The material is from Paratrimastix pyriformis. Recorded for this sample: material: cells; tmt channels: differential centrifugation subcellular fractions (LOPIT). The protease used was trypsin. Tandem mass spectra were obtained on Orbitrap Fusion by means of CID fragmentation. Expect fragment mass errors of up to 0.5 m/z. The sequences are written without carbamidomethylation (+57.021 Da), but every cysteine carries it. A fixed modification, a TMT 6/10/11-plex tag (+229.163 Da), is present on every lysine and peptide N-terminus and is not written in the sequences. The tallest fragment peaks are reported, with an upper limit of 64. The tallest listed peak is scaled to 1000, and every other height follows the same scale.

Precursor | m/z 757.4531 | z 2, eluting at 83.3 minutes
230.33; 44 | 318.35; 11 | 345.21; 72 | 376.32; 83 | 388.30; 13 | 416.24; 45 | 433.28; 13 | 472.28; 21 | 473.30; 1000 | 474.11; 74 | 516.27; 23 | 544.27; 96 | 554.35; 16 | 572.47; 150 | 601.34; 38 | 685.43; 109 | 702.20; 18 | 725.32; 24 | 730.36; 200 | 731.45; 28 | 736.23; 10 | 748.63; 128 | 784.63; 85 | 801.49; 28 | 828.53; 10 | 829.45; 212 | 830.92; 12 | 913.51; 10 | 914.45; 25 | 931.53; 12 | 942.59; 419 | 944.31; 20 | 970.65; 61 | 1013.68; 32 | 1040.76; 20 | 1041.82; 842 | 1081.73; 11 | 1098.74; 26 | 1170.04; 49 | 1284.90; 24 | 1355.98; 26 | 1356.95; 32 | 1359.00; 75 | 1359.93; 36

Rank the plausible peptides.
DAQGEVLVPK
Estimated confidence: 99%

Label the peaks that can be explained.
345.21 b1+; 376.32 y1+; 388.30 a2+; 416.24 b2+; 473.30 y2+; 474.11 y2+ isotope; 516.27 a3+; 544.27 b3+; 572.47 y3+; 601.34 b4+; 685.43 y4+; 730.36 b5+; 731.45 b5+ isotope; 748.63 precursor-H2O++; 784.63 y5+; 801.49 a6+; 829.45 b6+; 914.45 a7+; 942.59 b7+; 970.65 y7+; 1013.68 a8+; 1041.82 b8+; 1098.74 y8+

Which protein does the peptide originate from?
NADPH-dependent oxidoreductase (PAPYR_896, A0ABQ8UXJ1), residues 152 to 161.